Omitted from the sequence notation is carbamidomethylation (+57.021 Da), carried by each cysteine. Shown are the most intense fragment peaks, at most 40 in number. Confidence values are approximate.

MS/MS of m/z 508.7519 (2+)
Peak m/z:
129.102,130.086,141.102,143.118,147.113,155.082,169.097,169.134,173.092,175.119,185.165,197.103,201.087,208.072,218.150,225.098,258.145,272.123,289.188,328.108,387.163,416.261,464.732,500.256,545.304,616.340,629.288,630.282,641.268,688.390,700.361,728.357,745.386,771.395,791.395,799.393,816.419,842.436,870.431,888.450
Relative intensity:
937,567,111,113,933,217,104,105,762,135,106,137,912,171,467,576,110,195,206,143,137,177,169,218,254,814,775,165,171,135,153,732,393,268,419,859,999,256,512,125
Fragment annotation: y_1 at 175.12; y_3 at 416.26; y_4 at 545.30; y_5 at 616.34; y_6 at 745.39; y_7 at 816.42; b_2 at 201.09; b_3 at 272.12; y_6-NH3 at 728.36; y_7-NH3 at 799.39; a_2 at 173.09
Peptide candidates:
  AEAEAELQR | 99%
Mods: none
Theoretical neutral mass: 1015.4934 Da
Error: -4.1 ppm
Intensity explained: 42%
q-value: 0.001
Observed mass: 1015.489 Da

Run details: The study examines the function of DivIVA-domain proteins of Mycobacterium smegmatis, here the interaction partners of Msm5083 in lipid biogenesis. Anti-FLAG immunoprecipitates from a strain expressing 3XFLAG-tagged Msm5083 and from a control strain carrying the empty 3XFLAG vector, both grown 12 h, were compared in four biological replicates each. Experimental condition: organism: Mycobacterium smegmatis; material: cell lysate immunoprecipitate; treatment: anti-FLAG pull-down; time: 12 h growth. Enzyme used for proteolysis: trypsin. Instrument: orbitrap; fragmentation: HCD.